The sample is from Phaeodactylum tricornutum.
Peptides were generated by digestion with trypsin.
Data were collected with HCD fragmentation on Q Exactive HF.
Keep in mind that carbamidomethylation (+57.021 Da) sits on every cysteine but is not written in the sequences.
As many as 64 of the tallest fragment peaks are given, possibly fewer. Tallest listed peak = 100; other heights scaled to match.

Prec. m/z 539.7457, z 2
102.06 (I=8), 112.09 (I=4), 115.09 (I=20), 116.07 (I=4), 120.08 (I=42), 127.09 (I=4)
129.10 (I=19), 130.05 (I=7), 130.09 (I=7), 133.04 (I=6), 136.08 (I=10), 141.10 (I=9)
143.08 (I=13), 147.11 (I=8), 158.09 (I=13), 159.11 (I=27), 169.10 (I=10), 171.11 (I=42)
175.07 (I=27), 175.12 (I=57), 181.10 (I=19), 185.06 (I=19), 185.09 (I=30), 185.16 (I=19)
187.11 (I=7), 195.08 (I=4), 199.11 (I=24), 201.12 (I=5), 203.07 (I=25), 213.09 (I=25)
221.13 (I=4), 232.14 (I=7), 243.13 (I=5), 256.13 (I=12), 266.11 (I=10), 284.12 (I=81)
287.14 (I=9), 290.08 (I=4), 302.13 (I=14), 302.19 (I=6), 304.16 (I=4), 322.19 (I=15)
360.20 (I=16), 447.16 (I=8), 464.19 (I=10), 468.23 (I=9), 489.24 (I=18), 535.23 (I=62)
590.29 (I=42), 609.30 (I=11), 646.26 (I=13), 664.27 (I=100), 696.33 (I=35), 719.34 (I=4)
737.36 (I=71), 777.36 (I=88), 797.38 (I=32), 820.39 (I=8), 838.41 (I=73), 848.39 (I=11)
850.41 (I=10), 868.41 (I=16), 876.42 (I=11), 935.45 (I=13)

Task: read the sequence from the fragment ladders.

The precursor at m/z 539.7457, charge 2+, has a neutral mass of 1077.477 Da.

The y series goes from the C-terminus, and its starting value is water plus a proton (19.018):
y1 175.12: +156.10 = R
y2 304.16: +129.04 = E
y3 464.19: +160.03 = C(+57.02)
y4 535.23: +71.04 = A
y5 664.27: +129.04 = E
y6 777.36: +113.09 = L/I
y7 876.42: +99.06 = V
Difference between MH+ and the last y ion: 202.06 = a gap consistent with A + M, or D + S

b ladder as read from the N-terminus, with a proton (1.007) as the base:
b2 203.07: +202.06 = a gap consistent with A + M, or D + S
b3 302.13: +99.06 = V

Partial sequence: [202.06]VLEACER. Mass does not tell L from I, so L stands for either.

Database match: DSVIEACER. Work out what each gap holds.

DS weighs 202.059, for the gap of 202.06.
Peptide mass: 1077.476 Da (calculated).

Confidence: confident
Identified fragments:
102.06,immonium E
112.09,immonium R-17
133.04,immonium C(cam)
158.09,y(1)-17
159.11,int. SV-28
169.10,int. SV-18
175.07,a(2)
175.12,y(1)
185.06,b(2)-18
187.11,int. SV
203.07,b(2)
243.13,int. IE
284.12,b(3)-18
287.14,y(2)-17
290.08,int. CE
302.13,b(3)
304.16,y(2)
447.16,y(3)-17
464.19,y(3)
535.23,y(4)
646.26,y(5)-18
664.27,y(5)
777.36,y(6)
876.42,y(7)